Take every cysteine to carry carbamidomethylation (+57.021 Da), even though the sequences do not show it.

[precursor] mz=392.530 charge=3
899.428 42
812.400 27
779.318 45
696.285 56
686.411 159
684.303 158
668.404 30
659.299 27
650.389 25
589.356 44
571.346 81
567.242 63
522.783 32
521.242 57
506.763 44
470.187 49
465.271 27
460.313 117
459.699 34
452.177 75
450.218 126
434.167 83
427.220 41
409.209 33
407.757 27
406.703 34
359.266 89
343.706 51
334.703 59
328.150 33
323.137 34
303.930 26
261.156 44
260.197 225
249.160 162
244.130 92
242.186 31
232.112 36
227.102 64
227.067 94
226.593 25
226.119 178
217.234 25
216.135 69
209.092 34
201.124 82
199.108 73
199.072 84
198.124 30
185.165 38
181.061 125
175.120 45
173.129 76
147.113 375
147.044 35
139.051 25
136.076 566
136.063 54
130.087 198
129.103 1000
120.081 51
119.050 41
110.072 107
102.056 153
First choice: YISKYEMNK - confident
Chemical formula: C53H82N12O16S
Calculated mass: 1174.5692 Da
Bonds covered: 7 of 8
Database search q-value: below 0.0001
Protein's organism: Mus musculus
Peak labels: 129.10 -> y1-H2O; 136.08 -> immonium Y; 147.11 -> y1; 130.09 -> y1-NH3; 249.16 -> a2; 684.30 -> y5; 102.06 -> immonium E; 450.22 -> y7^2; 244.13 -> y2-NH3; 521.24 -> y4; 506.76 -> y8^2; 261.16 -> y2; 899.43 -> y7; 406.70 -> y6^2; 812.40 -> y6

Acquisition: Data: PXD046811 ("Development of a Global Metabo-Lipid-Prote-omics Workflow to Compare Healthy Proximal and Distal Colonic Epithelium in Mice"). The origin of the sample is Mus musculus. Experimental condition: genotype: wild type; health: healthy. Enzymatic digestion was performed using trypsin. Measured on Q Exactive HF-X (HCD).